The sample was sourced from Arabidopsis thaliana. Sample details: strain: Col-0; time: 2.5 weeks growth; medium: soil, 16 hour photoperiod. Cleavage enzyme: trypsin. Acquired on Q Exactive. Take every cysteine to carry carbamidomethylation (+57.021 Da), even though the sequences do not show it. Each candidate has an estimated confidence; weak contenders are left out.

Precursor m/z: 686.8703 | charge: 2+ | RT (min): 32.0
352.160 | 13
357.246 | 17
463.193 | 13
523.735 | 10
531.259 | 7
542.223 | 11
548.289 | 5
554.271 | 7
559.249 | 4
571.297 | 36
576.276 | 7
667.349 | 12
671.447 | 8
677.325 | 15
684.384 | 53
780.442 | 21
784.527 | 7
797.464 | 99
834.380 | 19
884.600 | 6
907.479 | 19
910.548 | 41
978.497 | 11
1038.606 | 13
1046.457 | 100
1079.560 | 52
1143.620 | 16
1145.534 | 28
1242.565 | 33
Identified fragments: 797.464 [y7]; 684.384 [y6]; 910.548 [y8]; 571.297 [y5]; 780.442 [y7-NH3]; 1143.620 [b10]; 1038.606 [y9]; 463.193 [b4]; 667.349 [y6-NH3]; 554.271 [y5-NH3]; 576.276 [b5]; 559.249 [b5-NH3]
Candidate sequences:
  GYNQILLNARPN - medium
  GYNQIILNARPN - very low
These differ only by I and L, which have the same mass.
Observed mass: 1371.726 Da